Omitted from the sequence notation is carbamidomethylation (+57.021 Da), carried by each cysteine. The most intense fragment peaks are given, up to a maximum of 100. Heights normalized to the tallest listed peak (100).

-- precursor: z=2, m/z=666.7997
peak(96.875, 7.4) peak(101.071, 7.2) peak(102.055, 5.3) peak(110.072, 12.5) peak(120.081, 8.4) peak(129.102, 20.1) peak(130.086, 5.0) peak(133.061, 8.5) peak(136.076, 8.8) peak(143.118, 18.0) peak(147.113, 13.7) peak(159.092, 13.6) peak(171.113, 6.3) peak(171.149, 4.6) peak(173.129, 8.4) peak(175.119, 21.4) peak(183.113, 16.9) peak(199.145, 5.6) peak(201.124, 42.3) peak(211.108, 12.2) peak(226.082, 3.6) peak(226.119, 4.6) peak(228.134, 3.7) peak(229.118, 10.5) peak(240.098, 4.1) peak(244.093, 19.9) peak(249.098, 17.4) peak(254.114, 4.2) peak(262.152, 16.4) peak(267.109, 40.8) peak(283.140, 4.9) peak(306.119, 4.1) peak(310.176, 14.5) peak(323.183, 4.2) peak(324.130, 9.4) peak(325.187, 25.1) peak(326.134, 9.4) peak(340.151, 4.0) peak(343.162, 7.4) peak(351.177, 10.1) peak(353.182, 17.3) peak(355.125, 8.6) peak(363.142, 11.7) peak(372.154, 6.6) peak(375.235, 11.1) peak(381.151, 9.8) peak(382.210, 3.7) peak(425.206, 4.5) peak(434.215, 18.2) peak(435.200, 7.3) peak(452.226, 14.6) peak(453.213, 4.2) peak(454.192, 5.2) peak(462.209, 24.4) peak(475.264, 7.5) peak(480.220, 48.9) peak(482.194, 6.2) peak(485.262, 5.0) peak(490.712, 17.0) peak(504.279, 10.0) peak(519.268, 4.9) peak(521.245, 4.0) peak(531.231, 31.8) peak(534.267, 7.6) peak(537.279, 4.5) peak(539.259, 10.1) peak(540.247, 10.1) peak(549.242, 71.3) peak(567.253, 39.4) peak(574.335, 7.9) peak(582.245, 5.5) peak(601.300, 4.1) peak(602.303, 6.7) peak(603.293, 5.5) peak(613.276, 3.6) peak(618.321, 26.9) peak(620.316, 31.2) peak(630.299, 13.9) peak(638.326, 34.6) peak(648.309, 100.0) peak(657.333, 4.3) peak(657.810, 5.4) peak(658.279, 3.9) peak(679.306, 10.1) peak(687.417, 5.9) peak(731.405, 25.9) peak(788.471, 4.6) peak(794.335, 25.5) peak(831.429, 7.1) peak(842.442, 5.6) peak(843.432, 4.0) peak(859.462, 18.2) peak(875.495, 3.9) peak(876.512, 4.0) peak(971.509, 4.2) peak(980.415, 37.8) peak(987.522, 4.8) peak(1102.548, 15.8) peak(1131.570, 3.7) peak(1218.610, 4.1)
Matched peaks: 147.113 = y1, 679.306 = y5, 794.335 = y6, 980.415 = y7, 490.712 = y7++, 540.247 = y8++, 254.114 = b3, 353.182 = b4, 539.259 = b5, 129.102 = y1-H2O, 130.086 = y1-NH3, 482.194 = y7-NH3++, 567.253 = y9-NH3++, 521.245 = b5-H2O, 226.119 = a3, 325.187 = a4, 658.279 = precursor-NH3++, 101.071 = immonium Q, 102.055 = immonium E, 159.092 = immonium W
Top candidate: (pyro)-QAAVWDECKDK - 95%
Calculated mass: 1331.5816 Da; Error: +2.4 ppm; Matched intensity: 21%; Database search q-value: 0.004; Residues the ladder does not order: Q1-A3, E7-D10
Probable co-eluting peptide: EVDQQLNELSR (2+), giving 175.119 = y1, 229.118 = b2, 262.152 = y2, 375.235 = y3, 504.279 = y4, 618.321 = y5, 731.405 = y6, 859.462 = y7, 987.522 = y8, 1102.548 = y9

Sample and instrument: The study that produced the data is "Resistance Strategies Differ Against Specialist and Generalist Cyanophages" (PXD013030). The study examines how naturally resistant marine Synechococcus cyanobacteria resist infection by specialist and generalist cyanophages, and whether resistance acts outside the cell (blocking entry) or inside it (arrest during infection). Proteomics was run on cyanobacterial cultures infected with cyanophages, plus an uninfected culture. Recorded for this sample: organism: Synechococcus; treatment: cyanophage infection. The digestion used trypsin. Instrument used: Q Exactive. Fragmentation used: HCD.